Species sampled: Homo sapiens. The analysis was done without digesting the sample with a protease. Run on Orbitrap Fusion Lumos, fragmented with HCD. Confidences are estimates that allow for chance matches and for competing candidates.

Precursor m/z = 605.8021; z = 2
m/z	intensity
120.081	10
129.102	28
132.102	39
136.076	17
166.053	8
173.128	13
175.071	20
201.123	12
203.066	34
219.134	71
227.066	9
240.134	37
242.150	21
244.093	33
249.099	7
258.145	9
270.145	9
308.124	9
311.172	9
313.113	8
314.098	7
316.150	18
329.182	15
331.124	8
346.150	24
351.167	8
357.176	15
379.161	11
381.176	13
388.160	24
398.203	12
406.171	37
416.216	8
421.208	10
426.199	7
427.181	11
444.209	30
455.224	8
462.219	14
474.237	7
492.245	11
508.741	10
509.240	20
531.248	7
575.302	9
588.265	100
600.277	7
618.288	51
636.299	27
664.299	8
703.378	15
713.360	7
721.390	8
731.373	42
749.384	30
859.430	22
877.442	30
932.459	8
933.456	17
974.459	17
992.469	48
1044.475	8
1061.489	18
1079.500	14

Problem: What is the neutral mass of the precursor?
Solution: It is 1209.590 Da, since (m/z − 1.00728) × 2 gives that value.

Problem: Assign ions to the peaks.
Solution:
ion	m/z
y1+	132.102
y2+	219.134
y4+	462.219
y5+	575.302
b2+	258.145
b3+	329.182
b4+	416.216
b6+	636.299
b7+	749.384
b8+	877.442
b9+	992.469
b10+	1079.500
y2-H2O+	201.123
y3-H2O+	316.150
y4-H2O+	444.209
b2-H2O+	240.134
b3-H2O+	311.172
b4-H2O+	398.203
b5-H2O+	455.224
b6-H2O+	618.288
b7-H2O+	731.373
b8-H2O+	859.430
b9-H2O+	974.459
b10-H2O+	1061.489
b10-H2O++	531.248
a7+	721.390
internal DS-CO	175.071
internal DS	203.066
internal LQ	242.150
internal QD	244.093
internal SGY	308.124
internal QDS-H2O	313.113
internal QDS	331.124
internal LQD	357.176
internal ASGY	379.161
internal SGYL	421.208
Y immonium	136.076

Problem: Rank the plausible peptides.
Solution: EKASGYLQDSL
Reliability: 99%

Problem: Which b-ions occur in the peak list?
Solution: b2, b3, b4, b6, b7, b8, b9 and b10.

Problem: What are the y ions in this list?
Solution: y1, y2, y4 and y5.

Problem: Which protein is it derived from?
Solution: Sterol regulatory element-binding protein 1 (SREBF1, P36956), residues 946 to 956.